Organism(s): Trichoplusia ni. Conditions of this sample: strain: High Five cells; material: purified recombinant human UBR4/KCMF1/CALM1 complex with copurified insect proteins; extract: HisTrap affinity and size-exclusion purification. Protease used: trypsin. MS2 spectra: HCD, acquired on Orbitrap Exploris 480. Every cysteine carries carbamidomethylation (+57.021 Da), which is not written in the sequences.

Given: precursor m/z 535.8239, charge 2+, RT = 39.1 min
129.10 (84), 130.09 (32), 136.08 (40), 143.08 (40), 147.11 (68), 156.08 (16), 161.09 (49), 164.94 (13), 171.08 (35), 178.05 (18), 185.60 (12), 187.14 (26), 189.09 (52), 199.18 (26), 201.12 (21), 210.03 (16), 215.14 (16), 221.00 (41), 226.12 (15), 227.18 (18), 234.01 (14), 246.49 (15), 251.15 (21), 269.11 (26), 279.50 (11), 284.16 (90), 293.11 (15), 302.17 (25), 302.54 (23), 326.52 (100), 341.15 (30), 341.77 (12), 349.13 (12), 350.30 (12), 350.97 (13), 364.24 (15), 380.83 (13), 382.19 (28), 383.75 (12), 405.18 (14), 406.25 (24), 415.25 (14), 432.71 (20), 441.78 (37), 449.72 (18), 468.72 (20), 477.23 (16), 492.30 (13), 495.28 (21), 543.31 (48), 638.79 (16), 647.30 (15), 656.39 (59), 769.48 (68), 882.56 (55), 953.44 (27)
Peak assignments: 147.11: y_1 +K, 406.25: y_3 +MK, 543.31: y_4 +H, 656.39: y_5 +I, 769.48: y_6 +L, 882.56: y_7 +L, 441.78: y_7^2+, 492.30: y_8^2+ +T, 189.09: b_2 +ST, 302.17: b_3 +L, 415.25: b_4 +L, 129.10: y_1-H2O, 130.09: y_1-NH3, 171.08: b_2-H2O, 284.16: b_3-H2O, 161.09: a_2, 187.14: int(TL-CO), 199.18: int(LL-CO), 215.14: int(TL), 227.18: int(LL), 251.15: int(IH), 269.11: int(HM), 364.24: int(LIH), 382.19: int(IHM), 495.28: int(LIHM)
Best candidate: STLLIHMKK
Estimated confidence: 99%
PTMs: none
Molecular formula: C48H87N13O12S
Explained intensity: 59%
Bonds covered: 7 of 8
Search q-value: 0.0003
From protein: Zinc finger protein Xfin-like (LOC113504581, A0A7E5WRG6)
Position in protein: 1439-1447
Protein's organism: Trichoplusia ni
Observed mass: 1069.633 Da
Order not fixed by the main ion series: M7-K8